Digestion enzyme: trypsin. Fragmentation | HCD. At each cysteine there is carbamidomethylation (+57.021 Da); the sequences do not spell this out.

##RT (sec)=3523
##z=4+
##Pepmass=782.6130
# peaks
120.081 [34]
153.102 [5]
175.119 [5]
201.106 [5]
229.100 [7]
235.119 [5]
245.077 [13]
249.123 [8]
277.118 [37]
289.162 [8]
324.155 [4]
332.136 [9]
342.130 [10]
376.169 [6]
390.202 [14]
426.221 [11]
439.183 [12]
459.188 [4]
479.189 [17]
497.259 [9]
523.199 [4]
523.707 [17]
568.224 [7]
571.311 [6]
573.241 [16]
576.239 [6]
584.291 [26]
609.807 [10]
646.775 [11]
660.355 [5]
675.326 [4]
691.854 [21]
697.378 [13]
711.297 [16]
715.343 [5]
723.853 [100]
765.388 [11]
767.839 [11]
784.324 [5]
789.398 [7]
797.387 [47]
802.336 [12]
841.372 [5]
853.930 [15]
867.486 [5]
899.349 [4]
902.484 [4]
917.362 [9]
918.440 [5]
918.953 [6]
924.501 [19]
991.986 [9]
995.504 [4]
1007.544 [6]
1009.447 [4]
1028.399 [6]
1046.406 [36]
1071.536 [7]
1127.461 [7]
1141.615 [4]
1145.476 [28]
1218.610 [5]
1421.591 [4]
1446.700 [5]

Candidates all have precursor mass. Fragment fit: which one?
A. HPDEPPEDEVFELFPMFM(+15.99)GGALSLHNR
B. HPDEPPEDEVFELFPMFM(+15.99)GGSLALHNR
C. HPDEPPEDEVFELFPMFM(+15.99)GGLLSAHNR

The peptide is HPDEPPEDEVFELFPMFM(+15.99)GGLLSAHNR (C). Matched b and y fragment ions: 30 for A, 30 for B and 32 for C.

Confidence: 99%
Interpreted peaks: 120.081 immonium F, 175.119 y1+, 201.106 internal PM-CO, 229.100 internal PM, 235.119 b2+, 245.077 internal DE, 249.123 internal FE-CO, 277.118 internal FE, 289.162 y2+, 324.155 internal EPP, 332.136 b3-H2O+, 342.130 internal PDE, 376.169 internal FPM, 390.202 internal FEL, 426.221 y3+, 439.183 internal PDEP, 459.188 b8++, 479.189 b4+, 497.259 y4+, 523.707 b9++, 568.224 internal PPEDE, 573.241 b10++, 576.239 b5+, 584.291 y5+, 609.807 y11++, 646.775 b11++, 675.326 y12++, 691.854 y13-CH4SO++, 697.378 y6+, 711.297 b12++, 715.343 y13-NH3++, 723.853 y13++, 765.388 y14-CH4SO++, 767.839 b13++, 784.324 b7-H2O+, 797.387 y14++, 802.336 b7+, 841.372 b14++, 853.930 y15++, 867.486 y8+, 899.349 b8-H2O+, 917.362 b8+, 924.501 y9+, 991.986 y17++, 1007.544 y10-CH4SO+, 1028.399 b9-H2O+, 1046.406 b9+, 1071.536 y10+, 1127.461 b10-H2O+, 1145.476 b10+, 1218.610 y11+, 1421.591 b12+, 1446.700 y13+